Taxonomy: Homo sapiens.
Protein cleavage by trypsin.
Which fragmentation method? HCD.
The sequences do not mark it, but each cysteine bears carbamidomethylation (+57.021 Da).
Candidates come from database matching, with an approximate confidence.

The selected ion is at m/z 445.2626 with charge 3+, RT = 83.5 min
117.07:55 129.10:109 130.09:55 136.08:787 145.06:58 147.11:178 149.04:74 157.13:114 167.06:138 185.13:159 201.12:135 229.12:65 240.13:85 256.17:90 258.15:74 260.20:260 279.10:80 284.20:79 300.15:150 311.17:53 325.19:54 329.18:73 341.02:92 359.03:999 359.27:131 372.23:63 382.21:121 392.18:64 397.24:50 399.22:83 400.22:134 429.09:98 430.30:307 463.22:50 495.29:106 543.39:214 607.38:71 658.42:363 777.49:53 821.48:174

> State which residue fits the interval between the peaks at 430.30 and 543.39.
The distance between the peaks is 113.09, which fits the residue mass of leucine or isoleucine (L/I), 113.08.

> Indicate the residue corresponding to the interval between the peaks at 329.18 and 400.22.
Between the peaks lies a gap of 71.04, matching alanine (A), for which the residue mass is 71.04.

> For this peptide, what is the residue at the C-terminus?
Lysine (K)

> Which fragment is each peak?
147.11 y1 | 260.20 y2 | 359.27 y3 | 430.30 y4 | 543.39 y5 | 658.42 y6 | 821.48 y7 | 397.24 y11^3 | 145.06 b2 | 258.15 b3 | 329.18 b4 | 400.22 b5 | 129.10 y1-H2O | 130.09 y1-NH3 | 240.13 b3-H2O | 311.17 b4-H2O | 382.21 b5-H2O | 495.29 b6-H2O | 117.07 a2 | 372.23 a5 | 157.13 internal LA-CO | 185.13 internal LA | 201.12 internal SL | 229.12 internal DL | 256.17 internal LAA | 279.10 internal YD | 284.20 internal LAV | 300.15 internal DLA | 392.18 internal LYD | 399.22 internal DLAV | 463.22 internal ALYD | 136.08 Imm-Y

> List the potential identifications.
GSLAALYDLAVLK
P(correct): 99%